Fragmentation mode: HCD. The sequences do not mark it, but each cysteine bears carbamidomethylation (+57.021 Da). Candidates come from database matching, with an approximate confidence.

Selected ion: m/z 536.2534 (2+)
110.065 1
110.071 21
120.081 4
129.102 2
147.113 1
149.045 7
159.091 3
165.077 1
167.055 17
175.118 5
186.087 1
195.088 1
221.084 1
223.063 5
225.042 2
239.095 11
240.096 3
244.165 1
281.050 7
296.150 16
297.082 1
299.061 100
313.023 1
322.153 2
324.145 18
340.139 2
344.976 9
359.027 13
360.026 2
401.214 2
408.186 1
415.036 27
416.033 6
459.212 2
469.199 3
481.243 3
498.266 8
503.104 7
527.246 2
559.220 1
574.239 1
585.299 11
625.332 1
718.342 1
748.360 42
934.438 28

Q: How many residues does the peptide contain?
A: A total of 8 residues.

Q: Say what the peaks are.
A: 175.118 -> y1 +R, 401.214 -> y3 +PE, 498.266 -> y4 +P, 585.299 -> y5 +S, 748.360 -> y6 +Y, 934.438 -> y7 +W, 324.145 -> b2 +HW, 574.239 -> b4 +YS, 481.243 -> y4-NH3, 469.199 -> b3-H2O, 296.150 -> a2, 459.212 -> a3, 527.246 -> parent-H2O(2+), 110.071 -> imm. H, 159.091 -> imm. W

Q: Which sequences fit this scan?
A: HWYSPPER
Confidence: very high, 99%

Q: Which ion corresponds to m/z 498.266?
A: The annotation at m/z 498.266 is y4, which stands for the last 4 residues (PPER), charge 1+.

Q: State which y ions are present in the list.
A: y1, y3, y4, y5, y6 and y7.